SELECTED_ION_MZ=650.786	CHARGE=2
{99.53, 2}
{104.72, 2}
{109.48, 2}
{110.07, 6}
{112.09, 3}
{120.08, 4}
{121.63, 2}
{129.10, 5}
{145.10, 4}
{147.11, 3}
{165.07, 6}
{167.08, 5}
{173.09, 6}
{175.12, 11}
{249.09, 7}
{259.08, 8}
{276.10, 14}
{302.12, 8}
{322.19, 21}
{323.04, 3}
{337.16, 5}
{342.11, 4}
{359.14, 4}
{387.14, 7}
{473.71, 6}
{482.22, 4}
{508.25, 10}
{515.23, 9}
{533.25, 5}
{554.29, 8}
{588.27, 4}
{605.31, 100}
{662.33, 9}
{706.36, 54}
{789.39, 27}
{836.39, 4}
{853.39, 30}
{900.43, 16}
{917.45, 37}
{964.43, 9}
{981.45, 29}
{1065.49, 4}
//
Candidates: {"ATM[Oxidation]QM[Oxidation]TPGEFR": "confident, 99%"}
Elemental formula: C53H85N15O19S2
Theoretical neutral mass: 1299.5588 Da
Intensity explained: 75%
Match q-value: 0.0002
Source protein: KN motif and ankyrin repeat domain-containing protein 1 (KANK1, Q14678)
Position in protein: 170-180
Peak assignments: 605.31 is y5, 706.36 is y6, 917.45 is y8-64, 853.39 is y7, 981.45 is y8, 789.39 is y7-64, 322.19 is y2, 276.10 is internal M[Oxidation]Q, 175.12 is y1, 508.25 is y4, 964.43 is y8-17, 302.12 is b3-18, 249.09 is internal TM[Oxidation], 173.09 is b2, 482.22 is y8-18^2, 120.08 is imm(F), 588.27 is y5-17, 145.10 is a2, 112.09 is imm(R-17)

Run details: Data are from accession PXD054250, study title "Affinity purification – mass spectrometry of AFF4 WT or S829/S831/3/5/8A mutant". Species sampled: Homo sapiens. Recorded for this sample: strain: HEK293T; material: cells; treatment: insulin; dose: 100 nM; time: 30 min; extract: anti-FLAG immunoprecipitation. Digestion enzyme: trypsin. Data were collected on Orbitrap Fusion Lumos. Charge deconvolution was applied to those fragments whose charge was readable.